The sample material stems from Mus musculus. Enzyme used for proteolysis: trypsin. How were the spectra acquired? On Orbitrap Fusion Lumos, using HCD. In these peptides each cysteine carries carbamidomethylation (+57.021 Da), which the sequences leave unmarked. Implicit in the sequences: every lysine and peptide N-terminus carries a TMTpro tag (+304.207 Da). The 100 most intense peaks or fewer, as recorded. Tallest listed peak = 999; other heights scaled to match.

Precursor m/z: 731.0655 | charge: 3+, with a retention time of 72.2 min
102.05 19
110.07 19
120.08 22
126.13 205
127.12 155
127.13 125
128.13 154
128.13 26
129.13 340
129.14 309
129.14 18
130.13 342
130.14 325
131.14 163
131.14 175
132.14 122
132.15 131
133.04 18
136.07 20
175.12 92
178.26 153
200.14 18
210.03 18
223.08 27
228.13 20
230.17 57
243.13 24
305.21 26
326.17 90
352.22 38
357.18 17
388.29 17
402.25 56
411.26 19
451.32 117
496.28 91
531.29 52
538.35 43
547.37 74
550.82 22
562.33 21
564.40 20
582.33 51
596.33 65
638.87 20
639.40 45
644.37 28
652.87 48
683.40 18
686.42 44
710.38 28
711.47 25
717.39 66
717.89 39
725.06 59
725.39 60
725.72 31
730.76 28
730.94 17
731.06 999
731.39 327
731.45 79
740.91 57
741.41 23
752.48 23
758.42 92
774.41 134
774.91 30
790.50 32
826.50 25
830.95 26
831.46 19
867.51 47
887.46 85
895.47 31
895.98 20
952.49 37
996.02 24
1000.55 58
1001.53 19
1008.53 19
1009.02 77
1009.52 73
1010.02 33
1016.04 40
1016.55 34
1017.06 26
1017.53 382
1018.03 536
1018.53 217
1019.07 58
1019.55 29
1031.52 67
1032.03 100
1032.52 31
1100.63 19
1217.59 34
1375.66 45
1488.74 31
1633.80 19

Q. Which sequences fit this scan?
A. RLELGTGCLENLENLR
Posterior probability: 99%
Other contenders: -

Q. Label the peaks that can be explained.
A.
102.05: imm. E
126.13: reporter
127.12: reporter
127.13: reporter
128.13: reporter
128.13: reporter
129.13: reporter
129.14: reporter
129.14: reporter
130.13: reporter
130.14: reporter
131.14: reporter
131.14: reporter
132.14: reporter
132.15: reporter
133.04: imm. C(cam)
175.12: y1
305.21: whole tag
352.22: b3(2+)
357.18: internal LEN
402.25: y3
531.29: y4
596.33: b8(2+)
644.37: y5
652.87: b9(2+)
686.42: b3-NH3
717.39: b10(2+)
717.89: b10(2+)+i
725.06: precursor-H2O(3+)
725.39: precursor-H2O(3+)+i
725.72: precursor-H2O(3+)+2i
731.06: precursor(3+)
731.39: precursor(3+)+i
758.42: y6
774.41: b11(2+)
774.91: b11(2+)+i
830.95: b12(2+)
831.46: b12(2+)+i
887.46: y7
895.47: b13(2+)
895.98: b13(2+)+i
952.49: b14(2+)
1000.55: y8
1217.59: y10
1375.66: y12
1488.74: y13

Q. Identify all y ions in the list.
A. y1, y3, y4, y5, y6, y7, y8, y10, y12 and y13.

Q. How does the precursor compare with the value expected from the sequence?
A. Taking 731.0657 as the calculated m/z, the error equals -0.2 ppm.

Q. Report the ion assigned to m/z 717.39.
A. mz=717.39; ion=b10(2+); description=the first 10 residues (RLELGTGCLE), charge 2+

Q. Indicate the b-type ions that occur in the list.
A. b3, b8, b9, b10, b11, b12, b13 and b14.